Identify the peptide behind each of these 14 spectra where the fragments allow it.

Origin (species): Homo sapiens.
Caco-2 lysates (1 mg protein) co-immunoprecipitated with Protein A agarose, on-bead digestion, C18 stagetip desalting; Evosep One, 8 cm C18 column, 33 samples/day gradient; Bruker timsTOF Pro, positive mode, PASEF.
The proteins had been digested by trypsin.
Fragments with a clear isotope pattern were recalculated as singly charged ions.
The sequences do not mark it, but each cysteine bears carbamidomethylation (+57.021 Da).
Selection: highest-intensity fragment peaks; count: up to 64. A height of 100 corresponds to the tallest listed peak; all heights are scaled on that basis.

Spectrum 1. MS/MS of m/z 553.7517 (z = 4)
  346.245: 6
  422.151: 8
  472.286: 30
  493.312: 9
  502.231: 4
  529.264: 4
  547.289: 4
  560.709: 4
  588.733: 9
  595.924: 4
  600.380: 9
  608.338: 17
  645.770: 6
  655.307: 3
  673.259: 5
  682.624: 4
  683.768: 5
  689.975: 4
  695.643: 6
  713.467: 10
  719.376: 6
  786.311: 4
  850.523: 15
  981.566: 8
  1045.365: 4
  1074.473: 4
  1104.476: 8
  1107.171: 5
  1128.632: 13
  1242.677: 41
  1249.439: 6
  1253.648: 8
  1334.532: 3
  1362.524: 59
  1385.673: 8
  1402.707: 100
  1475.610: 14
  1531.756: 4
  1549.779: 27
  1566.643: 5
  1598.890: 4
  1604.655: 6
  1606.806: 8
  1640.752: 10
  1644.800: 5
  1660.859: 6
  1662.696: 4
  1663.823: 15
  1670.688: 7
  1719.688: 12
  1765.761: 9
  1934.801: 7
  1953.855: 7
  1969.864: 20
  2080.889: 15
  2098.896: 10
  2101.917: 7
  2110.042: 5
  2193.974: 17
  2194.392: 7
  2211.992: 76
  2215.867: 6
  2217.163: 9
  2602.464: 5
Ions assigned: 2211.992 prec+ | 1362.524 b11+ | 1969.864 y16+ | 608.338 y5+ | 2080.889 y17-H2O+ | 1475.610 b12+ | 1719.688 b14+ | 2098.896 y17+ | 1765.761 y15-H2O+ | 493.312 y4+ | 1670.688 y14+ | 1604.655 b13+ | 346.245 y3+ | 719.376 y6-H2O+ | 673.259 b11-NH3++ | 502.231 y8++ | 1074.473 y9+ | 1334.532 a11+
Top hit: IEWLESHQDADIEDFKAK + a calcium ion in place of two protons (+37.947 Da) (site open) (90%)

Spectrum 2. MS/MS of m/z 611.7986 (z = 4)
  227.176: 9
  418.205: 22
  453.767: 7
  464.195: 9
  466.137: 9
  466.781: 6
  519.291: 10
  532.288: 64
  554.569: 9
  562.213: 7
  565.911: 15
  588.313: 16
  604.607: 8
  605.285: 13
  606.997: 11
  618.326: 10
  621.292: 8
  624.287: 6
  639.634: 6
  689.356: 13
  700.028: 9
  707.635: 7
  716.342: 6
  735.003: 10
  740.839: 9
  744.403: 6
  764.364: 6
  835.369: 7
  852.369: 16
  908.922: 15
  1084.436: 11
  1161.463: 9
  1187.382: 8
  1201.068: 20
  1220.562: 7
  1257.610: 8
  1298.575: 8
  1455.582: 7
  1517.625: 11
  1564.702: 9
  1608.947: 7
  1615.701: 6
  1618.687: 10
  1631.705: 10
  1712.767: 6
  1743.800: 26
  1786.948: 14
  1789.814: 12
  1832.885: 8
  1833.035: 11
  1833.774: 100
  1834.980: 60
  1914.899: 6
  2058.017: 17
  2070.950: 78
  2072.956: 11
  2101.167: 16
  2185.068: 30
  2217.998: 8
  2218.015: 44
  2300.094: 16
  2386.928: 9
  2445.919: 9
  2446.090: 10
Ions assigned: 2070.950 y17+ | 2218.015 y18+ | 1743.800 b14+ | 418.205 y3+ | 588.313 y5+ | 227.176 b2+ | 716.342 y12++
Top hit: LIFPYVELDLHSYDLGIENR with a calcium ion in place of two protons (+37.947 Da); the site is not settled (40%) / something else (60%)

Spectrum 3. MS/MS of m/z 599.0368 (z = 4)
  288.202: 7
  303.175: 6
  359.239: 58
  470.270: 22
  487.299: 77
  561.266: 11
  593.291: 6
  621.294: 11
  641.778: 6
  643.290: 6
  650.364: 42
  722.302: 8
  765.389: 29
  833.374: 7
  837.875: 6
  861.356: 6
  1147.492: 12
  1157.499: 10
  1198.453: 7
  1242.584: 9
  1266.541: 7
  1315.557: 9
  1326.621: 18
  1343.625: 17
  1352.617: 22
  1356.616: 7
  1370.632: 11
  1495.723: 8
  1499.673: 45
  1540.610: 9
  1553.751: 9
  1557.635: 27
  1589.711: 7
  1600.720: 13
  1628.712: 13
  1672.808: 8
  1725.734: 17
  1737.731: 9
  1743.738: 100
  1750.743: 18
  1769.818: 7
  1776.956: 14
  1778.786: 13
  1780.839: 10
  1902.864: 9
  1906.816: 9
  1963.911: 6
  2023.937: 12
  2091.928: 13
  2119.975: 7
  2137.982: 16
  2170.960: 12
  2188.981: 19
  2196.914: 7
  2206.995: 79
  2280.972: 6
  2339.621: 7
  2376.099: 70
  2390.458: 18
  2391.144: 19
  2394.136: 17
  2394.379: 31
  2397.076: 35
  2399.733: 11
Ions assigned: 1743.738 b15+ | 2206.995 y18+ | 487.299 y4+ | 359.239 y3+ | 1499.673 b13+ | 650.364 y5+ | 765.389 y6+ | 470.270 y4-NH3+ | 2188.981 y18-H2O+ | 1725.734 b15-H2O+ | 1628.712 b14+ | 1600.720 a14+ | 1906.816 b16+ | 288.202 y2+ | 1963.911 y16+
Top hit: SVNESLNNLFITEEDYQALR with a potassium ion in place of a proton (+37.956 Da); the site is not settled (40%) / something else (60%)

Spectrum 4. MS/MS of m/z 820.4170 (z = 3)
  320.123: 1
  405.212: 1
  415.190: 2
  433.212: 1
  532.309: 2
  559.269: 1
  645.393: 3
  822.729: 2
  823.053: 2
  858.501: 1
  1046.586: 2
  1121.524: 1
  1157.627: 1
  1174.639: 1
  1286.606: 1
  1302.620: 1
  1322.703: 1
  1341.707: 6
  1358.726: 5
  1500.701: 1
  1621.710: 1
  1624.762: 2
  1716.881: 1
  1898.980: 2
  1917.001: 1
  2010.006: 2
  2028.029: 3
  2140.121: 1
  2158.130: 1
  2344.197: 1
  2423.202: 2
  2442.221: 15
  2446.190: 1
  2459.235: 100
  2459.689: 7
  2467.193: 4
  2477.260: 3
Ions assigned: 2459.235 prec+ | 1341.707 y13-NH3+ | 1358.726 y13+ | 2028.029 y19-NH3+ | 645.393 y6+ | 532.309 y5+ | 1046.586 y10+ | 1898.980 y18-H2O+ | 1917.001 y18+ | 1500.701 b14+ | 2158.130 y20+ | 1174.639 y11+ | 2140.121 y20-H2O+ | 1157.627 y11-NH3+ | 1716.881 y16+ | 858.501 y8+ | 2344.197 y22-H2O+
Top hit: N(-nh3)GFIQSLKDDPSQSTNVLGEAKK (55%) / NGFIQ(-nh3)SLKDDPSQSTNVLGEAKK (15%) / something else (30%)
These differ only in where the modification sits.

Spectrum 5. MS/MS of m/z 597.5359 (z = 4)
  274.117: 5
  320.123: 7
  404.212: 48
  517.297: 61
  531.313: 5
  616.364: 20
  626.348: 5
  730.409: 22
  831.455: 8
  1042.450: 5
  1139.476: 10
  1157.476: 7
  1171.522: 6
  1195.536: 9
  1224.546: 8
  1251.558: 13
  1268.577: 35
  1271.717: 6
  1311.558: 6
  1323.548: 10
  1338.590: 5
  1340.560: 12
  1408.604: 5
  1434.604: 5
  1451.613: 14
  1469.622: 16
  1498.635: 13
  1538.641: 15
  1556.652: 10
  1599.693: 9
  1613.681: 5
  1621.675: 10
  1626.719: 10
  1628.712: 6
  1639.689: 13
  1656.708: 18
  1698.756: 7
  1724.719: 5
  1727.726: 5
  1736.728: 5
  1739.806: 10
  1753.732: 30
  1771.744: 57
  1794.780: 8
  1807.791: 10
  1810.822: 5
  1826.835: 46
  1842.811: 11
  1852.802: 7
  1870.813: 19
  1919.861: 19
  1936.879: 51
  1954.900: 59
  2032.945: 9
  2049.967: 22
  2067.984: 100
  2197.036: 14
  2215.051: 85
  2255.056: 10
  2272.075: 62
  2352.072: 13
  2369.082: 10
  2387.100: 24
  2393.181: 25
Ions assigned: nothing assigned
Top hit: not identified

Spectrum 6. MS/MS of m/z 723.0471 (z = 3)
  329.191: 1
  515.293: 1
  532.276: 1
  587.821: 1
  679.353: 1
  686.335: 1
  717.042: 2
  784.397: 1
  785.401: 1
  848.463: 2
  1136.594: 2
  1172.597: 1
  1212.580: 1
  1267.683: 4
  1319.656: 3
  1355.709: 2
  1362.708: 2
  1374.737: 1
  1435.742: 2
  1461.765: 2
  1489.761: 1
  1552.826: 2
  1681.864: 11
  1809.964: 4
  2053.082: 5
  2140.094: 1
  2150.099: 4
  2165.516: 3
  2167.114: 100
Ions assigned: 2167.114 prec+ | 1681.864 y15+ | 1809.964 y16+ | 1319.656 b11+ | 717.042 prec-H2O+++ | 1461.765 a13+ | 848.463 y8+ | 329.191 y3+ | 1489.761 b13+ | 515.293 y5+ | 784.397 y14-NH3++
Top hit: DLEKPFLLPVEAVYSVPGR, carrying a potassium ion in place of a proton (+37.956 Da) at an undetermined site (40%) / something else (60%)

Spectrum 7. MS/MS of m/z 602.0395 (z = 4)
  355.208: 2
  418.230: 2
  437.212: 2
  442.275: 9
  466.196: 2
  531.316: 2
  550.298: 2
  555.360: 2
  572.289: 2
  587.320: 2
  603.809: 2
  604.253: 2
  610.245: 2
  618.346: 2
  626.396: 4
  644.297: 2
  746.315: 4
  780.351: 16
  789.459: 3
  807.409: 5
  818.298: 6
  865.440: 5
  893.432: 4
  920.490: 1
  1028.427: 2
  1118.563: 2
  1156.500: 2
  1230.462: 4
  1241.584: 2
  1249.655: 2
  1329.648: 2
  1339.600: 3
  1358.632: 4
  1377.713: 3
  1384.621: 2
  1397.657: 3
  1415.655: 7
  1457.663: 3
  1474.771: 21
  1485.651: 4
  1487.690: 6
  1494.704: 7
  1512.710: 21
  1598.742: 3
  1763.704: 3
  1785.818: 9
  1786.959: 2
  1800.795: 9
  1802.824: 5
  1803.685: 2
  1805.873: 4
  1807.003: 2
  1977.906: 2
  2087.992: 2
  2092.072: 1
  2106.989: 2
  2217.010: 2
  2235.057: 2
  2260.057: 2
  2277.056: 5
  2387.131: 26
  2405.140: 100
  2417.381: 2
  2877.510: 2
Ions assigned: 2405.140 prec+ | 1474.771 y14+ | 1800.795 b17+ | 818.298 b7+ | 807.409 y7+ | 1485.651 b14+ | 1377.713 y13+ | 1457.663 a14+ | 1598.742 b15+ | 550.298 b5+ | 466.196 b8++ | 2235.057 y20+ | 1156.500 b11+ | 437.212 b4+ | 1249.655 y11+ | 2217.010 y20-H2O+ | 355.208 y3+ | 2087.992 y19-H2O+ | 1118.563 y10-H2O+ | 1028.427 b9+ | 920.490 y8+
Top hit: AVEHLDDLPGALSELSDLHAHK plus a calcium ion in place of two protons (+37.947 Da), site not determined (90%)

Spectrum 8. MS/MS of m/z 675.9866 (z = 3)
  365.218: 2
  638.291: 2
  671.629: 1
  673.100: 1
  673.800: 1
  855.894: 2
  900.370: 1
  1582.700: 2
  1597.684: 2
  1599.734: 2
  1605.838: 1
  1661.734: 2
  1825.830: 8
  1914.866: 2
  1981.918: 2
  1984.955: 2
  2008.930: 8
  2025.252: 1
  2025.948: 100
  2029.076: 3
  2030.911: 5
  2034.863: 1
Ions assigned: 2025.948 prec+ | 1825.830 y16+ | 1599.734 y14+ | 855.894 y15-H2O++ | 1661.734 b15+ | 638.291 y17+++ | 1582.700 y14-NH3+ | 365.218 y3+
Top hit: LSPEPWTPETGLVTDAFK + a calcium ion in place of two protons (+37.947 Da) (site open) (40%) / something else (60%)

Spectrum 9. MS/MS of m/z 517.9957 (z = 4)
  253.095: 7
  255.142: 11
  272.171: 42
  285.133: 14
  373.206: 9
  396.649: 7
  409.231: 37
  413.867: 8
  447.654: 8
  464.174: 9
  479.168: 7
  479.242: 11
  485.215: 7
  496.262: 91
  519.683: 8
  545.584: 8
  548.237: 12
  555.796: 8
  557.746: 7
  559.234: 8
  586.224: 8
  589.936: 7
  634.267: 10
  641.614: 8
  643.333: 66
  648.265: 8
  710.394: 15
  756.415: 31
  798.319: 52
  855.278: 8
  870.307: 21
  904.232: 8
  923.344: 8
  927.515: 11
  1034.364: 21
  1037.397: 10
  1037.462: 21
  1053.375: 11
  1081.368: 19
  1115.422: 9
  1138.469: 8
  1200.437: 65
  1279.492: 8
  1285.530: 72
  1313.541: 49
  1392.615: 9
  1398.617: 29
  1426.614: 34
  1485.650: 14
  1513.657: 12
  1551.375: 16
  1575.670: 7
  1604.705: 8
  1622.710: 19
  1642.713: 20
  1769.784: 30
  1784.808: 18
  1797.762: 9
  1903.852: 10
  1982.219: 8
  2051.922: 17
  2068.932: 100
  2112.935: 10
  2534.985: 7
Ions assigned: 2068.932 prec+ | 496.262 y4+ | 1285.530 a11+ | 643.333 y5+ | 1200.437 b10+ | 1313.541 b11+ | 272.171 y2+ | 409.231 y3+ | 1426.614 b12+ | 756.415 y6+ | 1769.784 a15+ | 1398.617 a12+ | 870.307 b7+ | 1642.713 b14-H2O+ | 1784.808 y15+ | 285.133 b2+ | 479.242 y4-NH3+ | 255.142 y2-NH3+ | 1903.852 y16-H2O+ | 1797.762 b15+ | 1392.615 y12-NH3+ | 648.265 b11-H2O++
Top hit: FHDFLGDSWGILFSHPR with a potassium ion in place of a proton (+37.956 Da) (unlocalised) (90%)

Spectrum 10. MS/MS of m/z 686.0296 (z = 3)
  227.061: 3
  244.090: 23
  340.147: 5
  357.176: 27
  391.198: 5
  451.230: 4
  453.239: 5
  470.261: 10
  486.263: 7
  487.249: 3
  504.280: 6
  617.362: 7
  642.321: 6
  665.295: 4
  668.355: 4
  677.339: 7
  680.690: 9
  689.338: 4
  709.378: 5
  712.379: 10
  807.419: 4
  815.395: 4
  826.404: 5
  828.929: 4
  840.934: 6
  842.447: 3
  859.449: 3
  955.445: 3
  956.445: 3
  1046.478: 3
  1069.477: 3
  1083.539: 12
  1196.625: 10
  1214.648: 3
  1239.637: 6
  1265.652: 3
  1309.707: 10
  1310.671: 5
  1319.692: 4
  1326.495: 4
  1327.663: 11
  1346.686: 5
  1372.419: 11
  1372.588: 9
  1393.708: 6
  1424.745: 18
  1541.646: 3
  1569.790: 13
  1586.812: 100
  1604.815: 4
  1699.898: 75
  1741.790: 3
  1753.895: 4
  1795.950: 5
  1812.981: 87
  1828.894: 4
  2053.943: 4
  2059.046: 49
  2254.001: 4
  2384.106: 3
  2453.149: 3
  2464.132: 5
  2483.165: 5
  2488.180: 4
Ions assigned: 1586.812 y13+ | 1812.981 y15+ | 1699.898 y14+ | 357.176 b3+ | 244.090 b2+ | 1569.790 y13-NH3+ | 1083.539 y9+ | 712.379 y12++ | 1196.625 y10+ | 470.261 b4+ | 1309.707 y11+ | 486.263 y4+ | 504.280 LIYN internal | 391.198 IYN internal | 340.147 b3-NH3+ | 826.404 y7+ | 956.445 y8+ isotope | 955.445 y8+ | 842.447 b7-H2O+
Top hit: DQLIYNLLKEEQT(-h2o)PQNK (50%) / DQLIYNLLKEE(-h2o)QTPQNK (30%) / DQLIYNLLKE(-h2o)EQTPQNK (10%)
These differ only in where the modification sits.

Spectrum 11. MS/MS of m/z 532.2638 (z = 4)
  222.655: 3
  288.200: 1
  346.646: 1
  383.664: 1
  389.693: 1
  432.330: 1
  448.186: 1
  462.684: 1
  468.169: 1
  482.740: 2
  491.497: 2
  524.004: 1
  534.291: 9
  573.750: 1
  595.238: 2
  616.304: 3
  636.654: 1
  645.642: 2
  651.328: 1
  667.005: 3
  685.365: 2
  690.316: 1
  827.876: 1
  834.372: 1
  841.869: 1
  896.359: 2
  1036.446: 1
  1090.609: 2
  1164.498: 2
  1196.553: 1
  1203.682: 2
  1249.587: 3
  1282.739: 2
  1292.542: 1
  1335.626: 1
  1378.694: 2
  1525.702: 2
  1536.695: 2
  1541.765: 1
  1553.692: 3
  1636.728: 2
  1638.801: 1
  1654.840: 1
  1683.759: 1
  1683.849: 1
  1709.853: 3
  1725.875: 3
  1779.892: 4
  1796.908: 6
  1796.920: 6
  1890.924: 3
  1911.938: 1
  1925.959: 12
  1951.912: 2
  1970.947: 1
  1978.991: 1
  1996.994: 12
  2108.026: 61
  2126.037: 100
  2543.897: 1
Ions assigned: nothing assigned
Top hit: unidentified

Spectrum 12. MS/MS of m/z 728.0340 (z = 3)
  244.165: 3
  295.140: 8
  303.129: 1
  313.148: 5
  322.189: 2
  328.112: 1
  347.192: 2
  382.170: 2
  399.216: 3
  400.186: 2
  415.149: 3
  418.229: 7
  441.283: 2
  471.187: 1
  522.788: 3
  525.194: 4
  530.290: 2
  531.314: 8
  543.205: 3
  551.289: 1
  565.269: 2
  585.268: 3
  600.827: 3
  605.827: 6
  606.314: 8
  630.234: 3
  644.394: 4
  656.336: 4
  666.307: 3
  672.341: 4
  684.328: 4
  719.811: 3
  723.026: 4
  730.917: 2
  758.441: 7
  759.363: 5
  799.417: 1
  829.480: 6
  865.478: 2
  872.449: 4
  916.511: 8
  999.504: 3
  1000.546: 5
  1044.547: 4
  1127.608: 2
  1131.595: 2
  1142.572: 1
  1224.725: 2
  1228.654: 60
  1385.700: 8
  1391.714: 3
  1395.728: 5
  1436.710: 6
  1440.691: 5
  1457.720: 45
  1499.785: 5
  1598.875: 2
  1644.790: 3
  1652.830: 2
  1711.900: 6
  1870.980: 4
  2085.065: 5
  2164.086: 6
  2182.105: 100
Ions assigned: 2182.105 prec+ | 295.140 b3-H2O+ | 1385.700 y13+ | 1711.900 y16+ | 759.363 y7+ | 1000.546 y9+ | 313.148 b3+ | 2085.065 y20+ | 656.336 y12-NH3++ | 872.449 y8+ | 684.328 b7+ | 999.504 y19++ | 244.165 y2+ | 585.268 b6+ | 400.186 b4+ | 382.170 b4-H2O+ | 1652.830 b16+ | 530.290 y5+ | 799.417 y15++
Top hit: PSQSANVLGEAQKLNDSQAPK (99%)

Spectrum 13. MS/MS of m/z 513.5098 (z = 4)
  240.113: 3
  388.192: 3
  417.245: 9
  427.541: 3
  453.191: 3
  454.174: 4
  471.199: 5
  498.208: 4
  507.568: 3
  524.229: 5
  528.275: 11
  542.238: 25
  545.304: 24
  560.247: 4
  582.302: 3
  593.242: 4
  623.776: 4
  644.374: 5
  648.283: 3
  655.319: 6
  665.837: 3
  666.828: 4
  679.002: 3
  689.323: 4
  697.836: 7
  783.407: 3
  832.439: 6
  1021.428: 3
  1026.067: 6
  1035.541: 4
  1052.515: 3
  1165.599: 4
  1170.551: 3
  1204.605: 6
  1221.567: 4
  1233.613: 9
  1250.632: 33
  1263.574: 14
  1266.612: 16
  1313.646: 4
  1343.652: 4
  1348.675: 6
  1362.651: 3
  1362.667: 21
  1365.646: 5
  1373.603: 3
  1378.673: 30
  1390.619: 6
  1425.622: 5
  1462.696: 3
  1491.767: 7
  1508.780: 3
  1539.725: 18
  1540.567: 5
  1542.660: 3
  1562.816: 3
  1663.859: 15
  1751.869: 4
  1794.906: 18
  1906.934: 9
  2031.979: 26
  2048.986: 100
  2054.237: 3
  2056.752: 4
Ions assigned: nothing assigned
Top hit: none found

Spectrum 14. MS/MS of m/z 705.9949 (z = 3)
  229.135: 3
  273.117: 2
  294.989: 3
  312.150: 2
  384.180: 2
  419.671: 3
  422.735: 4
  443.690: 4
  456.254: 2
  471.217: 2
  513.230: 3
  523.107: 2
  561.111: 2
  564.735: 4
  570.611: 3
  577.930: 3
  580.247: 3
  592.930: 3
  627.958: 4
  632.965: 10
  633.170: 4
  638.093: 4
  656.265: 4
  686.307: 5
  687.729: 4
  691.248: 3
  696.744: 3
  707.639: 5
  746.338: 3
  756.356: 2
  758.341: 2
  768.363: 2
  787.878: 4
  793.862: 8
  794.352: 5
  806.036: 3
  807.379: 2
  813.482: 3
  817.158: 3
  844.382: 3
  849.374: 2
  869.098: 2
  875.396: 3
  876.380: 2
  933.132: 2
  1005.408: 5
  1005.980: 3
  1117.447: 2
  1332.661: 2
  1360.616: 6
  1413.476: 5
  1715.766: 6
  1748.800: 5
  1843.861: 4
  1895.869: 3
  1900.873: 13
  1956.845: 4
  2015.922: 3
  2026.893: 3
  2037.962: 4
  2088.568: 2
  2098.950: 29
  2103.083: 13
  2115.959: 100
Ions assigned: 2115.959 prec+ | 1900.873 y16+ | 1360.616 y11+ | 1715.766 y14+ | 1748.800 b15+ | 1005.408 y8+ | 1843.861 y15+ | 2026.893 b17+ | 1895.869 b16+ | 513.230 b5-NH3+ | 384.180 b4-NH3+ | 273.117 b3+ | 756.356 b7+
Top hit: TNGKEPELLEPIPYEFMA with a potassium ion in place of a proton (+37.956 Da); the site is not settled (40%) / something else (60%)